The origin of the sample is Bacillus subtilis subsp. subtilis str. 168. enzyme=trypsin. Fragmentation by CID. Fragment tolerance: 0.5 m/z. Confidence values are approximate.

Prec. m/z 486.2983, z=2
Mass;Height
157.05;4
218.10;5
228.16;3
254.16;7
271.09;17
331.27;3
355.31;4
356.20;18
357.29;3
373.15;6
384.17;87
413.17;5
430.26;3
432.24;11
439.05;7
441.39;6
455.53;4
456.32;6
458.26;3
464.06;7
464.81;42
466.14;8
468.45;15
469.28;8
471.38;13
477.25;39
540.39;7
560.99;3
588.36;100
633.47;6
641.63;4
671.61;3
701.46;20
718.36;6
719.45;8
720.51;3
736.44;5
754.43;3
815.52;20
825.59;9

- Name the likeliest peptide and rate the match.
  {"[+43.0058]-LNIVGTLAK": "very likely"}

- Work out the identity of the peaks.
  218.10 → y2
331.27 → y3
432.24 → y4
588.36 → y6
701.46 → y7
815.52 → y8
157.05 → b1
271.09 → b2
384.17 → b3
540.39 → b5
754.43 → b7
825.59 → b8
471.38 → y5-H2O
254.16 → b2-NH3
736.44 → b7-H2O
356.20 → a3
477.25 → prec-H2O^2

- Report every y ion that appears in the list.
  y2, y3, y4, y6, y7 and y8.

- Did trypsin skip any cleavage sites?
  Missed sites: 0.

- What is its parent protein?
  Probable 6-phospho-beta-glucosidase (licH, P46320), residues 48 to 56.

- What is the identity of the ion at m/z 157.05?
  The m/z 157.05 peak is b1, meaning the first residue (L), charge 1+.